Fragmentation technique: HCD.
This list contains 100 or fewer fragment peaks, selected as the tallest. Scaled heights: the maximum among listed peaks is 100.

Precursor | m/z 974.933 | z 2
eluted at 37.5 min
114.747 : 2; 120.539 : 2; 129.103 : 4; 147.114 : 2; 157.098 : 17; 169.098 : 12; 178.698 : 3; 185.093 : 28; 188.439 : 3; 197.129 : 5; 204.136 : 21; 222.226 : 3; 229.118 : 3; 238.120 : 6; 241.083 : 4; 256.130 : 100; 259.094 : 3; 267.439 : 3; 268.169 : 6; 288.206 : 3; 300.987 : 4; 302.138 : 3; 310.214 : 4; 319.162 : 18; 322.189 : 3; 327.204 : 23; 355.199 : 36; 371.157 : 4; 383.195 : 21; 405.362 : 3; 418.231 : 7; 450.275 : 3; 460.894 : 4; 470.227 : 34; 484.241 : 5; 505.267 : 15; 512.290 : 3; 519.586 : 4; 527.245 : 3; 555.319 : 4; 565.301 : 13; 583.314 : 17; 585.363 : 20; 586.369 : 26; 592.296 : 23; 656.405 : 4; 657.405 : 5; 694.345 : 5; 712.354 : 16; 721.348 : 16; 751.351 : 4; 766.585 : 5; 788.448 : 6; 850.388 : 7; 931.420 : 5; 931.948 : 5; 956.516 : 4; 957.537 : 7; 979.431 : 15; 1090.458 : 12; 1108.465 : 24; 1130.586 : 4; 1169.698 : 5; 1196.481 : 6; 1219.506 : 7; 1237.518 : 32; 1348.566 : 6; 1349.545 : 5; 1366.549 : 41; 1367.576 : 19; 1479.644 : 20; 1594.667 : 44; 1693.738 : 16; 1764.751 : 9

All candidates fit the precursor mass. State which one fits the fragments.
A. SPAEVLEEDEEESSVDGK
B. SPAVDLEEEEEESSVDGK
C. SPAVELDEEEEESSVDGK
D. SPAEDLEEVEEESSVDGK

B; SPAVDLEEEEEESSVDGK.

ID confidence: confident
What each peak is:
147.114: y1
204.136: y2
319.162: y3
418.231: y4
505.267: y5
592.296: y6
721.348: y7
850.388: y8
979.431: y9
1108.465: y10
1237.518: y11
1366.549: y12
1479.644: y13
1594.667: y14
1693.738: y15
1764.751: y16
931.420: y17 2+
185.093: b2
256.130: b3
355.199: b4
470.227: b5
583.314: b6
712.354: b7
129.103: y1-H2O
302.138: y3-NH3
1090.458: y10-H2O
1219.506: y11-H2O
1349.545: y12-NH3
238.120: b3-H2O
565.301: b6-H2O
694.345: b7-H2O
157.098: a2
327.204: a4
555.319: a6
169.098: int PA
229.118: int DL
241.083: int EE-H2O
259.094: int EE
268.169: int PAV
383.195: int PAVD